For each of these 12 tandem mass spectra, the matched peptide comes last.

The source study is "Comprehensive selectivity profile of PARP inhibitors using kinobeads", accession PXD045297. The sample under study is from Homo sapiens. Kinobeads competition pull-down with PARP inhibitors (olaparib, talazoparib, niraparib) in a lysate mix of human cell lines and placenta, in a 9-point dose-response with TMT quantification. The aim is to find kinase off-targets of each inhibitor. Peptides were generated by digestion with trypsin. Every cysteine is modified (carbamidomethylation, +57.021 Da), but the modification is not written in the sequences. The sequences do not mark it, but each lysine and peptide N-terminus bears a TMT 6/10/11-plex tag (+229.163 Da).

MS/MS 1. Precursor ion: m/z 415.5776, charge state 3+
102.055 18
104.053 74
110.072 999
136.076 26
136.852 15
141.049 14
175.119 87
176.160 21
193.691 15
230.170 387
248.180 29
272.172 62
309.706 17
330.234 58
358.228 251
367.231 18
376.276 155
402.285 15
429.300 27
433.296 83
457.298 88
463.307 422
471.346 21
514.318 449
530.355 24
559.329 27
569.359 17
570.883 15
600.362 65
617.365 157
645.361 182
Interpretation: QVGMHSK [0.99]
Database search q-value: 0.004 | Precursor neutral mass: 1243.711 Da
Labelled peaks: 376.28 = y1, 463.31 = y2, 600.36 = y3, 358.23 = b1, 457.30 = b2, 514.32 = b3, 645.36 = b4, 330.23 = a1, 429.30 = a2, 617.37 = a4, 104.05 = immonium M, 110.07 = immonium H, 230.17 = cleaved tag

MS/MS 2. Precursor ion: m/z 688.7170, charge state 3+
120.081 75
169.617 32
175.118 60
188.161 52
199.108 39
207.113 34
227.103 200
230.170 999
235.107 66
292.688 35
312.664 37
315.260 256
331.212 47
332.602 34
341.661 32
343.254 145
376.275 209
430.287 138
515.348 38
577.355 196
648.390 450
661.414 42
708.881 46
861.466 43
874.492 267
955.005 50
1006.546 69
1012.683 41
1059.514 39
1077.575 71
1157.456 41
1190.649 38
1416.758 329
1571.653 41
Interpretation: ISFAPEIASEEERK [0.99]
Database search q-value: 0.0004 | Precursor neutral mass: 2063.129 Da
Labelled peaks: 376.28 = y1, 661.41 = y3, 331.21 = y3++, 1006.55 = y6, 1077.58 = y7, 1190.65 = y8, 1416.76 = y10, 708.88 = y10++, 343.25 = b1, 430.29 = b2, 577.36 = b3, 648.39 = b4, 874.49 = b6, 515.35 = y2-NH3, 315.26 = a1, 199.11 = PE-CO internal, 207.11 = SF-CO internal, 227.10 = PE internal, 235.11 = SF internal, 120.08 = immonium F, 230.17 = cleaved tag

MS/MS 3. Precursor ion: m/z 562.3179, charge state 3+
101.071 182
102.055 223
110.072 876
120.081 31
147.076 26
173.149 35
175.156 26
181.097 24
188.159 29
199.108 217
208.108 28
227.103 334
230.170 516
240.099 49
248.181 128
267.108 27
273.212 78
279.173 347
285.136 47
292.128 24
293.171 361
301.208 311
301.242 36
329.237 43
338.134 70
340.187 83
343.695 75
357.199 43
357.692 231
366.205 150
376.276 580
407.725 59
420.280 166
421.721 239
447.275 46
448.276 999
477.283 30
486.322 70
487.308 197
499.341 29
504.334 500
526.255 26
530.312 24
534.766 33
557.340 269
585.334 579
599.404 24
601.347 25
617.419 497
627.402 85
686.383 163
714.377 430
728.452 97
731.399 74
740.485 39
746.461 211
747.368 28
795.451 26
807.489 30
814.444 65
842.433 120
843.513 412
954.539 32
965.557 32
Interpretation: AFHEQPELQK [0.99]
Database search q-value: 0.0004 | Precursor neutral mass: 1683.932 Da
Labelled peaks: 376.28 = y1, 504.33 = y2, 617.42 = y3, 746.46 = y4, 843.51 = y5, 301.21 = b1, 448.28 = b2, 585.33 = b3, 293.17 = b3++, 714.38 = b4, 357.69 = b4++, 842.43 = b5, 421.72 = b5++, 534.77 = b7++, 486.32 = y2-H2O, 487.31 = y2-NH3, 599.40 = y3-H2O, 728.45 = y4-H2O, 954.54 = y6-NH3, 477.28 = y6-H2O++, 526.26 = b7-NH3++, 273.21 = a1, 420.28 = a2, 557.34 = a3, 686.38 = a4, 814.44 = a5, 199.11 = PE-CO internal, 227.10 = PE internal, 267.11 = HE internal, 285.14 = FH internal, 340.19 = PEL internal, 101.07 = immonium Q, 102.06 = immonium E, 110.07 = immonium H, 120.08 = immonium F, 230.17 = cleaved tag

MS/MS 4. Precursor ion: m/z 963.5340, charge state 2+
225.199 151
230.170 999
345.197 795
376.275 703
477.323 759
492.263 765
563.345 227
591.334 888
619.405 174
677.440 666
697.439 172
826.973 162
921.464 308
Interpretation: DFVASGDNTLSITK [0.99]
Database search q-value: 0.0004 | Precursor neutral mass: 1925.053 Da
Labelled peaks: 376.28 = y1, 477.32 = y2, 677.44 = y4, 345.20 = b1, 492.26 = b2, 591.33 = b3, 563.35 = a3, 230.17 = cleaved tag

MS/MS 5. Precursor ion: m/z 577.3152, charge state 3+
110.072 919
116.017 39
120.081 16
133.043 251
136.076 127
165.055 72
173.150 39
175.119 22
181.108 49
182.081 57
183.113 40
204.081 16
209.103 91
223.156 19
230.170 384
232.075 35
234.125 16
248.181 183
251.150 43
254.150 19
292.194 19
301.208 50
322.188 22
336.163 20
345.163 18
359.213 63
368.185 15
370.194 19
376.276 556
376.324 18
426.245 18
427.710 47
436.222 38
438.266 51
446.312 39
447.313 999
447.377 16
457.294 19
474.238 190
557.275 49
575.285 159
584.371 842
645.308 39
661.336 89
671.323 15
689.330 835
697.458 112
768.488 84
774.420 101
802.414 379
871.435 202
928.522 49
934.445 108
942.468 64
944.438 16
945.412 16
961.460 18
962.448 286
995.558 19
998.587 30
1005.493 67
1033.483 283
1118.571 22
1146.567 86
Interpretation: EDTNLCAIHAK [0.99]
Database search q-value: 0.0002 | Precursor neutral mass: 1728.924 Da
Labelled peaks: 376.28 = y1, 447.31 = y2, 584.37 = y3, 697.46 = y4, 768.49 = y5, 928.52 = y6, 359.21 = b1, 474.24 = b2, 575.29 = b3, 689.33 = b4, 802.41 = b5, 962.45 = b6, 1033.48 = b7, 1146.57 = b8, 557.28 = b3-H2O, 671.32 = b4-H2O, 944.44 = b6-H2O, 945.41 = b6-NH3, 661.34 = a4, 774.42 = a5, 934.45 = a6, 1005.49 = a7, 1118.57 = a8, 181.11 = HA-CO internal, 204.08 = CA-CO internal, 209.10 = HA internal, 223.16 = IH-CO internal, 232.08 = CA internal, 251.15 = IH internal, 322.19 = AIH internal, 110.07 = immonium H, 133.04 = immonium C(cam), 230.17 = cleaved tag

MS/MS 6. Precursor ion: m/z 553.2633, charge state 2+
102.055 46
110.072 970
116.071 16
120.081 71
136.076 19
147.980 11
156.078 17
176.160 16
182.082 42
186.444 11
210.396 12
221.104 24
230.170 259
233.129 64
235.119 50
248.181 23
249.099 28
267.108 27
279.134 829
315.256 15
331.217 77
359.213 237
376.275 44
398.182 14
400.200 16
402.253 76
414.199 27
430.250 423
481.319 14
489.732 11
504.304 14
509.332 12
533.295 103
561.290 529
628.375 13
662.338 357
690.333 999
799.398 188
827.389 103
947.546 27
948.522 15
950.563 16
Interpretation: EAMEHPY [0.95]
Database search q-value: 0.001 | Precursor neutral mass: 1104.512 Da
Labelled peaks: 182.08 = y1, 279.13 = y2, 359.21 = b1, 430.25 = b2, 561.29 = b3, 690.33 = b4, 827.39 = b5, 414.20 = b5++, 398.18 = y3-H2O, 331.22 = a1, 402.25 = a2, 533.30 = a3, 662.34 = a4, 799.40 = a5, 235.12 = HP internal, 249.10 = EH-H2O internal, 267.11 = EH internal, 102.06 = immonium E, 110.07 = immonium H, 136.08 = immonium Y, 230.17 = cleaved tag

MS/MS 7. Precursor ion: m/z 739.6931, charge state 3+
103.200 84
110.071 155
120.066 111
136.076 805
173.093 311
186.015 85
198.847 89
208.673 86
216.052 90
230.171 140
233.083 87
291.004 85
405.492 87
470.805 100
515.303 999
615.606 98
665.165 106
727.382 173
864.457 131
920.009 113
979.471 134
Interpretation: VADPDHDHTGFLTEYVAT [0.90]
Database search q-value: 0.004 | Precursor neutral mass: 2216.057 Da
Labelled peaks: 120.07 = y1, 515.30 = b3, 727.38 = b5, 864.46 = b6, 979.47 = b7, 173.09 = y2-H2O, 110.07 = immonium H, 136.08 = immonium Y, 230.17 = cleaved tag

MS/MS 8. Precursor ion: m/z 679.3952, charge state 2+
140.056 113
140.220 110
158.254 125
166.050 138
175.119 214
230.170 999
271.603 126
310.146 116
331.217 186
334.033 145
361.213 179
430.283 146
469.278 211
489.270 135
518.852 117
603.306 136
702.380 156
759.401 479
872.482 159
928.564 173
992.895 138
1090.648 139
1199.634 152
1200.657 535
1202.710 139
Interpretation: MQGGVGIPTIR [0.99]
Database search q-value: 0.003 | Precursor neutral mass: 1356.776 Da
Labelled peaks: 175.12 = y1, 361.21 = b1, 489.27 = b2, 603.31 = b4, 702.38 = b5, 759.40 = b6, 872.48 = b7, 469.28 = y4-NH3, 230.17 = cleaved tag

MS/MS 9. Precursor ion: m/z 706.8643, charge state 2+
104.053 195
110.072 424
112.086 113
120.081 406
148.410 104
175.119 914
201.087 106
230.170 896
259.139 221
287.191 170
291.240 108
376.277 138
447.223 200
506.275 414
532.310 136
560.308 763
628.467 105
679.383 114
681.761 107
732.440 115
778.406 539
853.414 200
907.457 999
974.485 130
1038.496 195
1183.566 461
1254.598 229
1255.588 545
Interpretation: GCIFAEMVTR [0.99]
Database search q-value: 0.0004 | Precursor neutral mass: 1411.714 Da
Labelled peaks: 175.12 = y1, 506.28 = y4, 853.41 = y7, 287.19 = b1, 447.22 = b2, 560.31 = b3, 778.41 = b5, 907.46 = b6, 1038.50 = b7, 259.14 = y2-NH3, 532.31 = a3, 201.09 = AE internal, 104.05 = immonium M, 112.09 = immonium R-NH3, 120.08 = immonium F, 230.17 = cleaved tag

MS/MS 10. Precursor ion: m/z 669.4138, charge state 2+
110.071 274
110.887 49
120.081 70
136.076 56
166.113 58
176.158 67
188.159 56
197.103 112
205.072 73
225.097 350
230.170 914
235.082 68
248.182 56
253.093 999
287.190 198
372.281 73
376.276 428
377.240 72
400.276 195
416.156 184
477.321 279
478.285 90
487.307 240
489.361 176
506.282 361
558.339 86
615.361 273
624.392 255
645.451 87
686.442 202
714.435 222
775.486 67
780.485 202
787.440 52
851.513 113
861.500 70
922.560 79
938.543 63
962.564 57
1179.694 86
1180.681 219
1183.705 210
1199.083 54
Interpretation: GLSAGVFTK [0.99]
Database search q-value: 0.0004 | Precursor neutral mass: 1336.813 Da
Labelled peaks: 376.28 = y1, 477.32 = y2, 624.39 = y3, 780.49 = y5, 851.51 = y6, 938.54 = y7, 287.19 = b1, 400.28 = b2, 487.31 = b3, 558.34 = b4, 615.36 = b5, 714.44 = b6, 861.50 = b7, 962.56 = b8, 372.28 = a2, 686.44 = a6, 120.08 = immonium F, 230.17 = cleaved tag

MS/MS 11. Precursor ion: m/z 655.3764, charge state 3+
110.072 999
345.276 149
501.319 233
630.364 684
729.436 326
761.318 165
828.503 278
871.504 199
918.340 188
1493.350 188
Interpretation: SIAEVVHQLQEIAAAR [0.90]
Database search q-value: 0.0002 | Precursor neutral mass: 1963.107 Da
Labelled peaks: 871.50 = y8, 501.32 = b3, 630.36 = b4, 729.44 = b5, 828.50 = b6, 110.07 = immonium H

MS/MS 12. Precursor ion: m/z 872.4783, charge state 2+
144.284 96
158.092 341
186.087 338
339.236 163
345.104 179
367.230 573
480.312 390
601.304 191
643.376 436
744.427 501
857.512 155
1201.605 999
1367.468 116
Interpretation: HLYTLDGGDIINAL [0.90]
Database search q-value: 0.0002 | Precursor neutral mass: 1742.942 Da
Labelled peaks: 367.23 = b1, 480.31 = b2, 643.38 = b3, 744.43 = b4, 857.51 = b5, 1201.61 = b9, 601.30 = b9++, 339.24 = a1, 158.09 = NA-CO internal, 186.09 = NA internal, 345.10 = DGGD internal